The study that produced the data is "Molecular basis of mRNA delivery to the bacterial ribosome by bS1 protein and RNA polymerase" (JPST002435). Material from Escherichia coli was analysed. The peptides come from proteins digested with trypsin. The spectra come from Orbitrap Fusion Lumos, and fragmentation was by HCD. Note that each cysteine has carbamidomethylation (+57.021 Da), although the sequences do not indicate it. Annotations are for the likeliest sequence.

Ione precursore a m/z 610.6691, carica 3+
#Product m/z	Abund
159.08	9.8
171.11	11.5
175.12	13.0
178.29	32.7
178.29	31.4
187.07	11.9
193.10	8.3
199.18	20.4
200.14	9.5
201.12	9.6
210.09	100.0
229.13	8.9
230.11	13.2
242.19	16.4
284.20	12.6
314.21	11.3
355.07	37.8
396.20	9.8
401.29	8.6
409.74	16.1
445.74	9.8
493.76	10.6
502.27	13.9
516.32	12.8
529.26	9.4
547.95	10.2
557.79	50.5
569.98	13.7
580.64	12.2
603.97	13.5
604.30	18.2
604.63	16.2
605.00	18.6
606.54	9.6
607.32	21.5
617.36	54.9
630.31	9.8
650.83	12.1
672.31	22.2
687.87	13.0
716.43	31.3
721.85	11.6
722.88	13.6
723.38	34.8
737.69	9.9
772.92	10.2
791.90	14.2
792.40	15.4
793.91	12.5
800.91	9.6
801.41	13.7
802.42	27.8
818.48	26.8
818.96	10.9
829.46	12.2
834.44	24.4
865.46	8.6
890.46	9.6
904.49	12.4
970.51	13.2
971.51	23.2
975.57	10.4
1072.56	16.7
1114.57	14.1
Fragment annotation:
* 617.36 = y5
* 557.79 = b10++
* 716.43 = y6
* 802.42 = y14++
* 607.32 = b11++
* 199.18 = a2
* 605.00 = prec-NH3+++
* 1114.57 = b10
* 175.12 = y1
* 516.32 = y4
* 284.20 = b3
* 793.91 = y14-NH3++
* 493.76 = b9++
* 401.29 = y3
Possible identities:
1) LIGHHIADEQVTDILR	0.99
Modified residues: none
Calculated monoisotopic mass: 1828.9795 Da
Error: +3.2 ppm
Matched intensity: 27%
Source protein: Phenylalanine--tRNA ligase beta subunit (pheT, Q8XE32)
Residues: 416-431
Order taken from the database: H4-E9